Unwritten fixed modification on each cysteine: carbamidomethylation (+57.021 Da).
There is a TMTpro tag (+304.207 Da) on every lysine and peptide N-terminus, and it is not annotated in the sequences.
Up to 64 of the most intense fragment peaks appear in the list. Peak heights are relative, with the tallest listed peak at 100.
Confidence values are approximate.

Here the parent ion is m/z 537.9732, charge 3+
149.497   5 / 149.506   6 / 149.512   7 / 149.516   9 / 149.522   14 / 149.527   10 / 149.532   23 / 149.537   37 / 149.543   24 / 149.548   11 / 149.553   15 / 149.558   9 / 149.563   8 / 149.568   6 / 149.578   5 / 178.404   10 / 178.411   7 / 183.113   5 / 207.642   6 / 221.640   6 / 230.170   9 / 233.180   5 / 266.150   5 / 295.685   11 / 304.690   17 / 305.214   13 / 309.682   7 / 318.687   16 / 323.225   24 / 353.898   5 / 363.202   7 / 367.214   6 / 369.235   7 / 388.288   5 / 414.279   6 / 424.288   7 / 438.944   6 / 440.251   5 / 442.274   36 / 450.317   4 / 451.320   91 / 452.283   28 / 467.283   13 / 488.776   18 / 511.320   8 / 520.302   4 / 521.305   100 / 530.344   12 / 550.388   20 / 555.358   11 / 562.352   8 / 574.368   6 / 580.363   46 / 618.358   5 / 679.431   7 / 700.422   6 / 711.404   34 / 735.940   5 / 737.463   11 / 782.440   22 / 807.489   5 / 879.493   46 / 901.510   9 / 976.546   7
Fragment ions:
int(PPA) 266.150
whole tag 305.214
int(PPPA) 363.202
a1 424.288
y5++ 440.251
y1 451.320
b1 452.283
y6++ 488.776
a2 511.320
b2-H2O 521.305
y2-H2O 562.352
y2 580.363
b3-H2O 618.358
y3 711.404
y4 782.440
y5 879.493
b6 901.510
y6 976.546
Rank 1: FSPPPAMEK (confidence 0.99)
Mods: only the fixed ones
Chemical formula: C62[13C]14H120N12[15N]4O19S
Calculated mass: 1610.8987 Da
Error: -0.6 ppm
Share of listed intensity explained: 49%
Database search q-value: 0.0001
Neutral mass: 1610.898 Da
Residues the ladder does not order: S2-P3

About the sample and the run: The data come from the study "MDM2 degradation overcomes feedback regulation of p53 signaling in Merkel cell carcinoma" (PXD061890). The sample analysed here came from Homo sapiens. The proteins had been digested by trypsin. MS2 spectra: HCD, acquired on Orbitrap Fusion Lumos.